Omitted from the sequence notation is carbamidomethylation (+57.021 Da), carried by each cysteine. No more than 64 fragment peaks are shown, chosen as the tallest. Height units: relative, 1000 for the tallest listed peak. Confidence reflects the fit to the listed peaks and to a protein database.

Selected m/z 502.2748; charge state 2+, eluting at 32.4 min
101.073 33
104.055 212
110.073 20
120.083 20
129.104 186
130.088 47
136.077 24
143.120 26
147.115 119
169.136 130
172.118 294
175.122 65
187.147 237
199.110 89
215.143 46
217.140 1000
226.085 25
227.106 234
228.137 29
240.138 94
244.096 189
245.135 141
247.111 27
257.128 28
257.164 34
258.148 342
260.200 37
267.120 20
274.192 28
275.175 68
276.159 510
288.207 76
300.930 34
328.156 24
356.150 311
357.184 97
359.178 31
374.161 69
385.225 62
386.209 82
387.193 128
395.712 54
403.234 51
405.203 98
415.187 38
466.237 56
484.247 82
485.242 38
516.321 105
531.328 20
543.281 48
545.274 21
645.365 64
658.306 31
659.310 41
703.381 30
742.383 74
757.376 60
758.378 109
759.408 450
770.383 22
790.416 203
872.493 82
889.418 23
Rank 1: MINELQQK (0.99)
PTMs: none; Monoisotopic mass: 1002.5168 Da; Share of listed intensity explained: 51%; Cleavages seen: 7 of 7; Species: Carnobacterium divergens
Peak labels: 101.073: imm Q, 104.055: imm M, 129.104: y1-H2O, 130.088: y1-NH3, 147.115: y1, 217.140: a2, 226.085: internal NE-H2O, 228.137: internal IN, 244.096: internal NE, 245.135: b2, 257.128: internal QQ, 257.164: y2-H2O, 258.148: y2-NH3, 275.175: y2, 357.184: internal INE, 359.178: b3, 385.225: y3-H2O, 386.209: y3-NH3, 403.234: y3, 485.242: internal NELQ, 516.321: y4, 645.365: y5, 742.383: y6-NH3, 759.408: y6, 872.493: y7

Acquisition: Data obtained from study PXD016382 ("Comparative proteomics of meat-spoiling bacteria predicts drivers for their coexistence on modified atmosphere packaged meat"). The sample: material: bacterial cells; medium: meat simulation medium; time: exponential growth phase. The digesting enzyme was trypsin. Data were collected with HCD fragmentation on Q Exactive HF-X.